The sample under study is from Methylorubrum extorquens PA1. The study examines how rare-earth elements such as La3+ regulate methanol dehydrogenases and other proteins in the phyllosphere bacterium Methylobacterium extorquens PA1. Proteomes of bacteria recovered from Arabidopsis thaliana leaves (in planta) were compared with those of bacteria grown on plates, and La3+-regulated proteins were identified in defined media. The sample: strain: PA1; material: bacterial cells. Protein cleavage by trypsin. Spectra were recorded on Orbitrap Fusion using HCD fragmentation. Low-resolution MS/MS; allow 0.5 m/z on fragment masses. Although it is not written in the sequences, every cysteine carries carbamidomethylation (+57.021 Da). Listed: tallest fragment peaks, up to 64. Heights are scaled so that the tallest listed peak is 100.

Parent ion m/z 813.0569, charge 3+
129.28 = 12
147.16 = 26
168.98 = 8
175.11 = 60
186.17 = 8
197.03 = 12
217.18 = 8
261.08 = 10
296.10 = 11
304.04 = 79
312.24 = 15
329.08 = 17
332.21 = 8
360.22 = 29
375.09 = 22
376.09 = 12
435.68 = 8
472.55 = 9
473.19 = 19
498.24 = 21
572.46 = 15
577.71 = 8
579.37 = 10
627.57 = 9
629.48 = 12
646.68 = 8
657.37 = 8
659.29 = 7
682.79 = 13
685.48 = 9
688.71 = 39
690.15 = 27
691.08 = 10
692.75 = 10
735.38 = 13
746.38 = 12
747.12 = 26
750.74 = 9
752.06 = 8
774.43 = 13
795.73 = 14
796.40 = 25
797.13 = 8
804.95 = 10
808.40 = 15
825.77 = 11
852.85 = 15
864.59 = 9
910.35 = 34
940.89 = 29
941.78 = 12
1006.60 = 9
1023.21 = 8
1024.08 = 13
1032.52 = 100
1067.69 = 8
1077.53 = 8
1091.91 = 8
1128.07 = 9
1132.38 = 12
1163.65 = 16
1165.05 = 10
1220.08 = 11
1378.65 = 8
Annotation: {"y1 +R": 175.11, "y2 +H": 312.24, "y4 +GE": 498.24, "y12^2": 646.68, "y13 +S": 1378.65, "y13^2": 690.15, "y14^2 +L": 746.38, "y16^2 +LV": 852.85, "y17^2 +D": 910.35, "y19^3 +PF": 688.71, "y20^2 +A": 1067.69, "b2 +(+43.01)-ME": 304.04, "b3 +A": 375.09, "y19-H2O^2": 1023.21, "y21^2 or b21^2": 1132.38}
Best match: (+43.01)-MEAPFDLVLSGGTLVNHDGEHR
Reliability: likely
Precursor neutral mass: 2436.149 Da